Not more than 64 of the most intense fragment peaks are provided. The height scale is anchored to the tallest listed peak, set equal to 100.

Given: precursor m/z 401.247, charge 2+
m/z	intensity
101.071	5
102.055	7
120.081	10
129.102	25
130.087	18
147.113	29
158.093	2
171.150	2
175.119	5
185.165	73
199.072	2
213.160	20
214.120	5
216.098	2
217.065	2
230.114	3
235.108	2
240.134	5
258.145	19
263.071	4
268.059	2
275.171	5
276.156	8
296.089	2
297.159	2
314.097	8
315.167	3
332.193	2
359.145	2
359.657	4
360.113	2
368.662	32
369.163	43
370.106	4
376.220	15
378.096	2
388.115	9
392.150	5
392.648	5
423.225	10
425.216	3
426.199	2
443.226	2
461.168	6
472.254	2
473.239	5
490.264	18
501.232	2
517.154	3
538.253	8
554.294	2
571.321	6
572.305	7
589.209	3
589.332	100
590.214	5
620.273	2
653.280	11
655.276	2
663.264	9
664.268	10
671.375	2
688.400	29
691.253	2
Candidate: LVVNTQK
ID confidence: 99%
Also possible: n/a
Modified residues: none | Elemental formula: C35H64N10O11 | Monoisotopic mass: 800.4756 Da | Share of listed intensity explained: 61% | From protein: Indolepyruvate oxidoreductase subunit beta 2 (iorB2, Q6LZB5) | Residues: 90-96 | Organism: Methanococcus maripaludis | Neutral mass: 800.479 Da | Order taken from the database: none
Peak labels: {"101.071": "Imm-Q", "129.102": "y1-H2O", "130.087": "y1-NH3", "147.113": "y1", "185.165": "a2", "213.160": "b2", "214.120": "int VN", "216.098": "int NT", "230.114": "int TQ", "258.145": "y2-NH3", "275.171": "y2", "315.167": "int VNT", "376.220": "y3", "443.226": "int VNTQ", "472.254": "y4-H2O", "473.239": "y4-NH3", "490.264": "y4", "571.321": "y5-H2O", "572.305": "y5-NH3", "589.332": "y5", "671.375": "y6-NH3", "688.400": "y6"}

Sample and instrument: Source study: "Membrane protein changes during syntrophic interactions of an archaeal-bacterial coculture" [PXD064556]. Organisms in this study: Nitratidesulfovibrio vulgaris str. Hildenborough and Methanococcus maripaludis S2. Sample details: treatment: monoculture; material: whole cells; medium: CCMA medium, anaerobic, 37 °C; time: stationary phase. Digestion of the proteins employed trypsin. Which instrument and fragmentation? Orbitrap Exploris 480 and HCD.